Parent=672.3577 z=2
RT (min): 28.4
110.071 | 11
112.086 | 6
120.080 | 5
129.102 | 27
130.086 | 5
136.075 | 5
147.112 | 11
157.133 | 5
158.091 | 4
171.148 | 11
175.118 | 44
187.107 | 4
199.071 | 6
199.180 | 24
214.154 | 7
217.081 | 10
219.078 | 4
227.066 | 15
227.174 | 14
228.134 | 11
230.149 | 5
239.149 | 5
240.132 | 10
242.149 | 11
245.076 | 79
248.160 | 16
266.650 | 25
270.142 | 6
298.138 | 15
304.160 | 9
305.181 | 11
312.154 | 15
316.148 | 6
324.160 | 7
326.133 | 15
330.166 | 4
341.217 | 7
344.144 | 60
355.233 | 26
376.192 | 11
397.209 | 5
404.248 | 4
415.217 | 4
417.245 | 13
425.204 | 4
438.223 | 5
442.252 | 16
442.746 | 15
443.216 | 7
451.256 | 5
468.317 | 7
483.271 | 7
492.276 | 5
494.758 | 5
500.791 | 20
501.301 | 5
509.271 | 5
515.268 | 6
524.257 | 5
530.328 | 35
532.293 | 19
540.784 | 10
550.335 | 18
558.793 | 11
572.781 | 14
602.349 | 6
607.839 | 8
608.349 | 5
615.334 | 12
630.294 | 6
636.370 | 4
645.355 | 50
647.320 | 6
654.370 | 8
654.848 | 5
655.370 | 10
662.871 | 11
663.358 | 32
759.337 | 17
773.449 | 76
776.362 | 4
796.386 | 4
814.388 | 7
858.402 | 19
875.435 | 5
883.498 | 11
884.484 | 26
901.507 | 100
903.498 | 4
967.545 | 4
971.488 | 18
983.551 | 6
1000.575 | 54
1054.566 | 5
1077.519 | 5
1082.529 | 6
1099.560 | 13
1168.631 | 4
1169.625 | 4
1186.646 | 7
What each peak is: 175.12 = y(1), 304.16 = y(2), 417.25 = y(3), 530.33 = y(4), 645.36 = y(5), 773.45 = y(6), 901.51 = y(7), 451.26 = y(7)^2, 1000.58 = y(8), 500.79 = y(8)^2, 607.84 = y(10)^2, 245.08 = b(2), 344.14 = b(3), 443.22 = b(4), 814.39 = b(7), 158.09 = y(1)-NH3, 883.50 = y(7)-H2O, 884.48 = y(7)-NH3, 442.25 = y(7)-H2O^2, 442.75 = y(7)-NH3^2, 983.55 = y(8)-NH3, 492.28 = y(8)-NH3^2, 227.07 = b(2)-H2O, 326.13 = b(3)-H2O, 425.20 = b(4)-H2O, 796.39 = b(7)-H2O, 217.08 = a(2), 316.15 = a(3), 415.22 = a(4), 663.36 = parent-H2O^2, 199.18 = internal IL-CO, 227.17 = internal IL, 228.13 = internal VQ, 112.09 = imm R-NH3
Match: EDVVQKDILER (0.99)
Formula: C57H98N16O21; Theoretical neutral mass: 1342.7092 Da; Intensity explained: 58%; Precursor neutral mass: 1342.701 Da; Stretches of unproven order: none

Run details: Peptides were generated by digestion with trypsin. MS instrument: Orbitrap Exploris 480 | fragmentation: HCD.